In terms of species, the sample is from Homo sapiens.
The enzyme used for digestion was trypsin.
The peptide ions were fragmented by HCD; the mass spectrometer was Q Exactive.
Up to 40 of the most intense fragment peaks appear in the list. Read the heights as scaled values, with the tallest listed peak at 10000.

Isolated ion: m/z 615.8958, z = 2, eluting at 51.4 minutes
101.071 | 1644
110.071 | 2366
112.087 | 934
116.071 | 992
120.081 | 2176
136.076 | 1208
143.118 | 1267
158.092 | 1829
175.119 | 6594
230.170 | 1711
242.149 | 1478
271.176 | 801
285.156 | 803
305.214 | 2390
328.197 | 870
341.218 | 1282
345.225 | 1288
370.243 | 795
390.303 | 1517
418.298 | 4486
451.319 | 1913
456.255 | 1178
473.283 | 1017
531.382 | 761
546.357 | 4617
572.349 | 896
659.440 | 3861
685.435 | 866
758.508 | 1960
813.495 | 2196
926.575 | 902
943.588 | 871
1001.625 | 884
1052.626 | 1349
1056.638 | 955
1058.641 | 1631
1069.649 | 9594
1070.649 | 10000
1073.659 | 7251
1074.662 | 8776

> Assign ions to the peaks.
175.12 → y1
345.23 → y3
473.28 → y4
572.35 → y5
685.44 → y6
813.50 → y7
418.30 → b1
546.36 → b2
659.44 → b3
758.51 → b4
943.59 → b6
158.09 → y1-NH3
271.18 → y2-NH3
328.20 → y3-NH3
456.26 → y4-NH3
390.30 → a1
285.16 → internal VQG
341.22 → internal QLV
101.07 → immonium Q
112.09 → immonium R-NH3
305.21 → intact tag

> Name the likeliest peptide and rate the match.
1) (+304.21)-LQLVQGIR | 99%

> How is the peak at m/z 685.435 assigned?
m/z 685.435, ion y6, the last 6 residues (LVQGIR), charge 1+.

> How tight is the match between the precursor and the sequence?
Expected m/z 615.8963; deviation -0.8 ppm.